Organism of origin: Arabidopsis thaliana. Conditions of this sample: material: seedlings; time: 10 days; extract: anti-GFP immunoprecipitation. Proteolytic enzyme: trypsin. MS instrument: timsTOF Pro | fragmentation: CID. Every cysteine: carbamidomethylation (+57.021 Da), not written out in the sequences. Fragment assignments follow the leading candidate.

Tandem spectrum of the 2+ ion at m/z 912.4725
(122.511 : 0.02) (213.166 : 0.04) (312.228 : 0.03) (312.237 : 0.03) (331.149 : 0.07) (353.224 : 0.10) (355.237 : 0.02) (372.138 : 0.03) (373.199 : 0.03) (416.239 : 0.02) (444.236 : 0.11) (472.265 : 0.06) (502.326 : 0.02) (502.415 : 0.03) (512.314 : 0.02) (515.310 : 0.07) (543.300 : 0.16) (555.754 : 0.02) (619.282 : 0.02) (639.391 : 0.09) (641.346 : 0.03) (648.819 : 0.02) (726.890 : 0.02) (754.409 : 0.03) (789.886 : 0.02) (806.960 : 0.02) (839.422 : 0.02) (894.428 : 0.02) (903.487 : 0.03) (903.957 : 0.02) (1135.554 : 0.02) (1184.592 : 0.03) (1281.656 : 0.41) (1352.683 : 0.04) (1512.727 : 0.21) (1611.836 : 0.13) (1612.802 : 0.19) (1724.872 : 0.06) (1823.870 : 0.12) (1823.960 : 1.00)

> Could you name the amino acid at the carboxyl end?
K, lysine.

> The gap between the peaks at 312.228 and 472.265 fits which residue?
It works out to 160.037, which fits cysteine (C) with carbamidomethylation (residue mass 160.031).

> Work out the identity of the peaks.
y4 502.326
y5 639.391
y6 754.409
y11 1184.592
y12 1281.656
y13 1352.683
y14 1512.727
y16 1724.872
b3 312.228
b4 472.265
b5 543.300
b16(2+) 839.422
p-18(2+) 903.487
p-17(2+) 903.957

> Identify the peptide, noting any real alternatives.
1. VLVCAPSNSAADHILEK | very high, 99%

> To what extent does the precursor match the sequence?
The theoretical value, m/z 912.4696, yields a relative error of +3.1 ppm.

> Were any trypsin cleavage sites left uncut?
None present.

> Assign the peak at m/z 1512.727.
The ion y14 gives the peak at m/z 1512.727; it corresponds to the last 14 residues (CAPSNSAADHILEK), charge 1+.